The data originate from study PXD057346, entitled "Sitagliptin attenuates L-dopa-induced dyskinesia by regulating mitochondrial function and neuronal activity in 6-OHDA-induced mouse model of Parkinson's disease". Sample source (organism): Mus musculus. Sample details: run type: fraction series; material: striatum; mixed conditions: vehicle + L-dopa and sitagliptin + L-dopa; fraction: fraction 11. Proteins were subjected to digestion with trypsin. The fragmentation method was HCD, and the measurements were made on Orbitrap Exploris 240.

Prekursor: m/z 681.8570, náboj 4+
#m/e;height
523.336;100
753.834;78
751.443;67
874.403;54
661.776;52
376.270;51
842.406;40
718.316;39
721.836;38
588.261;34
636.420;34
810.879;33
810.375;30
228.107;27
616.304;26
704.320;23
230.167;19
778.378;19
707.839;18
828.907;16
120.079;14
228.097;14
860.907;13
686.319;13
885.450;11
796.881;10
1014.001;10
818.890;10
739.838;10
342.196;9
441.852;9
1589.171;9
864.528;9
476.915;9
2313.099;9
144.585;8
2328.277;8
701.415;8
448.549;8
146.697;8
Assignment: (tmt)-VGDDC(cam)RQDM(ox)LALQIIDLFK(tmt), 99%
Mods: a TMT 6/10/11-plex tag on the N-terminus, carbamidomethylation on C5, oxidation on M9 and a TMT 6/10/11-plex tag on K19
Molecular formula: C113[13C]8H200N28[15N]2O36S2
Explained intensity: 65%
Backbone bonds with an ion: 12 of 18
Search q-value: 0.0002
Measured neutral mass: 2723.399 Da
Residues whose order the peaks leave open: V1-D4, C5-D8
Assigned peaks: 376.270 (y1); 523.336 (y2); 636.420 (y3); 751.443 (y4); 864.528 (y5); 616.304 (b4); 588.261 (b8^2); 661.776 (b9^2); 718.316 (b10^2); 753.834 (b11^2); 810.375 (b12^2); 874.403 (b13^2); 342.196 (IID internal); 120.079 (imm F); 230.167 (cleaved tag); 810.879 (b12^2+i)